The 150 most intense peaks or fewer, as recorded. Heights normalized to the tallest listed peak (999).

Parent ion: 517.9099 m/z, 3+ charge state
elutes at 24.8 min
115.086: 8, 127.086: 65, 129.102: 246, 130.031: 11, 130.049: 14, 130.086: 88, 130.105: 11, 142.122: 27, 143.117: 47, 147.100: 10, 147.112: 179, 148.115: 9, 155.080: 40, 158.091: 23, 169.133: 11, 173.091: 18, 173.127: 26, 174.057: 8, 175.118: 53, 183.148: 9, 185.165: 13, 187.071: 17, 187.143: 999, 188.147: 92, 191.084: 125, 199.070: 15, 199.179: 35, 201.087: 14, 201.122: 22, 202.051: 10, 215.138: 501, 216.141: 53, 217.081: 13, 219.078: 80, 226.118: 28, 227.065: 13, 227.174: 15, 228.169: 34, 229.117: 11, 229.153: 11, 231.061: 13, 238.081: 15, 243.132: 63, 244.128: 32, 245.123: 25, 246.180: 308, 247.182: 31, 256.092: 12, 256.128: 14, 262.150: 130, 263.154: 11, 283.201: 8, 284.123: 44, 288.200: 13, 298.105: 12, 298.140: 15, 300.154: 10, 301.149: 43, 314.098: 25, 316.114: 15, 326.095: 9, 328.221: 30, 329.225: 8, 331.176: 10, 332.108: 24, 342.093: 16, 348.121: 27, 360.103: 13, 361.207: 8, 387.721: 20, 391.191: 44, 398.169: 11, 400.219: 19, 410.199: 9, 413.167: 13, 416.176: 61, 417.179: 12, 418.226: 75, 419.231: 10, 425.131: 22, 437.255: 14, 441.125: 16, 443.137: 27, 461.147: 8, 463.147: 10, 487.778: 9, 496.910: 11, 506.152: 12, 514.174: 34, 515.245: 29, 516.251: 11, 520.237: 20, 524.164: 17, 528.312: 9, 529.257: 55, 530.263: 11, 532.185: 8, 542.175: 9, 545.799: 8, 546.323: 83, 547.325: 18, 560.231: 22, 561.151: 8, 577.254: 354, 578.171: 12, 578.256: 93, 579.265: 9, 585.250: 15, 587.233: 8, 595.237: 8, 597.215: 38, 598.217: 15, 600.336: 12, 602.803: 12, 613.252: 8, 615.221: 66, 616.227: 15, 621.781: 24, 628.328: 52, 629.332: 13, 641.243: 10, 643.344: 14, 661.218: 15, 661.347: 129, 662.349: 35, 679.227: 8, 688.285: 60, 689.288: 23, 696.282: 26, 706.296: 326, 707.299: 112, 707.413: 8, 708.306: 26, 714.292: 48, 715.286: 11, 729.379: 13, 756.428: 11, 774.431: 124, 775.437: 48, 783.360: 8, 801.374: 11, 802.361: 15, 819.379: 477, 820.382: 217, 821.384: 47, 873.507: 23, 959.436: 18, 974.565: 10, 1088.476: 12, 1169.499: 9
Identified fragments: 147.11: y1; 246.18: y2; 361.21: y3; 418.23: y4; 546.32: y5; 661.35: y6; 331.18: y6²⁺; 774.43: y7; 387.72: y7²⁺; 873.51: y8; 437.26: y8²⁺; 487.78: y9²⁺; 602.80: y11²⁺; 219.08: b2; 348.12: b3; 463.15: b4; 578.17: b5; 679.23: b6; 129.10: y1-H2O; 130.09: y1-NH3; 228.17: y2-H2O; 229.15: y2-NH3; 400.22: y4-H2O; 528.31: y5-H2O; 643.34: y6-H2O; 756.43: y7-H2O; 155.08: b2-CH4SO; 284.12: b3-CH4SO; 514.17: b5-CH4SO; 615.22: b6-CH4SO; 661.22: b6-H2O; 714.29: b7-CH4SO; 191.08: a2; 301.15: DKG internal; 314.10: DDT-H2O internal; 316.11: AED internal; 332.11: DDT internal; 342.09: EDD-H2O internal; 360.10: EDD internal; 416.18: DKGD internal; 461.15: EDDT internal; 148.12: y1 iso1; 247.18: y2 iso1; 417.18: DKGD internal iso1; 419.23: y4 iso1; 547.33: y5 iso1; 616.23: b6-CH4SO iso1; 662.35: y6 iso1; 775.44: y7 iso1
Leading candidate: M[+15.9949]AEDDTVIDKGDVK - 0.99
Theoretical neutral mass: 1550.7134 Da; Intensity explained: 31%; Backbone bonds with an ion: 12 of 13; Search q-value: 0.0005; Protein's organism: Nitrospira moscoviensis; Precursor neutral mass: 1550.708 Da

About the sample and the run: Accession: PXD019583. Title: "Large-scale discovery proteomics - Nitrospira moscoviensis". Source organism: Nitrospira moscoviensis. The digesting enzyme was trypsin. The instrument in this experiment was Q Exactive.